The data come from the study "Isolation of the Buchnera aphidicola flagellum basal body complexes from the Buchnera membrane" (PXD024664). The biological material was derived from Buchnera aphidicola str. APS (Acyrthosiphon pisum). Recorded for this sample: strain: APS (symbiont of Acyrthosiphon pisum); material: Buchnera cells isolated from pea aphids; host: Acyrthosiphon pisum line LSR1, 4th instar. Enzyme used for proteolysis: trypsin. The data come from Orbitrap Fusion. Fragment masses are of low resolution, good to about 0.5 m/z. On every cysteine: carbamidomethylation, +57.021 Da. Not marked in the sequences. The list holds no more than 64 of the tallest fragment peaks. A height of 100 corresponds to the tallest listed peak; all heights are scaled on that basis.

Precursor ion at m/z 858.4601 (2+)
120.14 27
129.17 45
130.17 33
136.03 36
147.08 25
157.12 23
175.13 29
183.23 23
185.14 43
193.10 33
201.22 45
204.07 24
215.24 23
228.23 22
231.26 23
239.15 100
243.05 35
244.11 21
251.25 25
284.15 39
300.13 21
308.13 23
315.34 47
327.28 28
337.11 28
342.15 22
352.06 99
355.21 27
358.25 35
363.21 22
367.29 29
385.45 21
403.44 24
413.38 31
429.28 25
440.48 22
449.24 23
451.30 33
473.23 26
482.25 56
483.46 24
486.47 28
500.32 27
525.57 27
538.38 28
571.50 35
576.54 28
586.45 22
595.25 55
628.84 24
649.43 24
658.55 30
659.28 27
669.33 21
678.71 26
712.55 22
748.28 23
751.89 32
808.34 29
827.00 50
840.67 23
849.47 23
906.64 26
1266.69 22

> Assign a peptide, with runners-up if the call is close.
THLVSPIM[+15.9949]AAAAAVYGK
Estimated probability: 99%

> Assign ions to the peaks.
129.17 is y(1)-H2O, 136.03 is imm(Y), 147.08 is y(1), 204.07 is y(2), 239.15 is b(2), 352.06 is b(3), 367.29 is y(3), 449.24 is y(4)-NH3, 451.30 is b(4), 538.38 is b(5), 748.28 is b(7), 849.47 is parent-H2O++

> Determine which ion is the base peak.
The peak at m/z 239.15 is the ion b(2), which here means the first 2 residues (TH), charge 1+.